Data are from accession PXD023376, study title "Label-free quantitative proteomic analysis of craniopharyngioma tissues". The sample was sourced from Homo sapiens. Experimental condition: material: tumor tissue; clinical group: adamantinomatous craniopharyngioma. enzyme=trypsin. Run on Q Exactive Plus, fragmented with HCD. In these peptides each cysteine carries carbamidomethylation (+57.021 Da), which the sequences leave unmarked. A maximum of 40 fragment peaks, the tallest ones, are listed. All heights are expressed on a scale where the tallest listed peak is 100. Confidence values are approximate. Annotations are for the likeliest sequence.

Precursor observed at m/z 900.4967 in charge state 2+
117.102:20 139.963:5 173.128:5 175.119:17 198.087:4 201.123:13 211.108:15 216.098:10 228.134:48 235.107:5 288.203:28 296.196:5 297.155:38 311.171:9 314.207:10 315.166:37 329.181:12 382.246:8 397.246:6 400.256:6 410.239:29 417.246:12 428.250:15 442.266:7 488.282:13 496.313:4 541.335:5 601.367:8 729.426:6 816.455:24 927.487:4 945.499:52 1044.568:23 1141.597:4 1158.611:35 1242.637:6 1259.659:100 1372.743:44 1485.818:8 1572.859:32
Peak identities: 175.12 [y1]; 288.20 [y2]; 417.25 [y3]; 488.28 [y4]; 601.37 [y5]; 729.43 [y6]; 816.46 [y7]; 945.50 [y8]; 1044.57 [y9]; 1158.61 [y10]; 1259.66 [y11]; 1372.74 [y12]; 1485.82 [y13]; 1572.86 [y14]; 228.13 [b2]; 315.17 [b3]; 428.25 [b4]; 541.34 [b5]; 927.49 [y8-H2O]; 1242.64 [y11-NH3]; 211.11 [b2-NH3]; 297.16 [b3-H2O]; 410.24 [b4-H2O]; 400.26 [a4]; 173.13 [int. SL-CO]; 198.09 [int. QS-H2O]; 201.12 [int. SL]; 216.10 [int. QS]; 296.20 [int. SLI-H2O]; 311.17 [int. QSL-H2O]; 314.21 [int. SLI]; 329.18 [int. QSL]; 442.27 [int. QSLI]
Top candidate: VQSLITNVESQLAEIR
Match confidence: confident, 99%
Lower-ranked matches: none in contention
Modifications: none; Molecular formula: C77H134N22O27; Error: -0.0 ppm; Explained intensity: 93%; Bonds covered: 14 of 15; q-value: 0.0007; Neutral mass: 1798.979 Da; Cleavage: one end was not made by the enzyme; Residues whose order the peaks leave open: V1-Q2